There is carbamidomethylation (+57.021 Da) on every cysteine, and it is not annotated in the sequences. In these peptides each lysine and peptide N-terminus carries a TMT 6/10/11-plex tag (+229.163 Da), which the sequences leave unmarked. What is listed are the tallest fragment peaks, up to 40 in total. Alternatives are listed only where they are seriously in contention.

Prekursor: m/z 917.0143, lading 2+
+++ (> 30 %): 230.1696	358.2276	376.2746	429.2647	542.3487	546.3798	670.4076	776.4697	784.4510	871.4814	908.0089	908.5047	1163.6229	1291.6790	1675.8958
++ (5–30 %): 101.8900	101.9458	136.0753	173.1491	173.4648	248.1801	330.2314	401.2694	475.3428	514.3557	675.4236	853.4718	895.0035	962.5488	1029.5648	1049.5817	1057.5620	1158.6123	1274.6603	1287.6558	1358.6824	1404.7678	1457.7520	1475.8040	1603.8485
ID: QAIQNSWTEAVK
Confidence: very high, 99%
Modifications: only the fixed ones
Formula: C76[13C]8H135N19[15N]2O24
Monoisotopic mass: 1832.0198 Da
Matched intensity: 88%
Bonds covered: 11 of 11
Source protein: Acetyl-CoA carboxylase-like protein (CTHT_0021690, G0S3L5)
Precursor neutral mass: 1832.014 Da
Stretches of unproven order: none
Peak annotations:
- intact tag, 230.1696
- a(1), 330.2314
- b(1), 358.2276
- y(1), 376.2746
- a(2), 401.2694
- b(2), 429.2647
- y(2), 475.3428
- a(3), 514.3557
- b(3), 542.3487
- y(3), 546.3798
- b(4), 670.4076
- y(4), 675.4236
- y(5), 776.4697
- b(5), 784.4510
- b(6)-H2O, 853.4718
- b(6), 871.4814
- prec-H2O(2+), 908.0089
- prec-NH3(2+), 908.5047
- y(6), 962.5488
- a(7), 1029.5648
- y(7), 1049.5817
- b(7), 1057.5620
- b(8), 1158.6123
- y(8), 1163.6229
- y(9)-NH3, 1274.6603
- b(9), 1287.6558
- y(9), 1291.6790
- b(10), 1358.6824
- y(10), 1404.7678
- b(11), 1457.7520
- y(11), 1475.8040

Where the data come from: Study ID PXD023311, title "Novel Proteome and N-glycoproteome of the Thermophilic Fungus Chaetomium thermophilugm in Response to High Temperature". The sample originates from Thermochaetoides thermophila. Conditions of this sample: strain: CGMCC 3.17990; material: mycelium; medium: CCM medium; time: 3 days growth; temperature: 30, 50 and 55 °C mixed in one TMT set; fraction: 8. The proteins were cleaved with trypsin. The fragmentation method was HCD, and the measurements were made on Q Exactive Plus.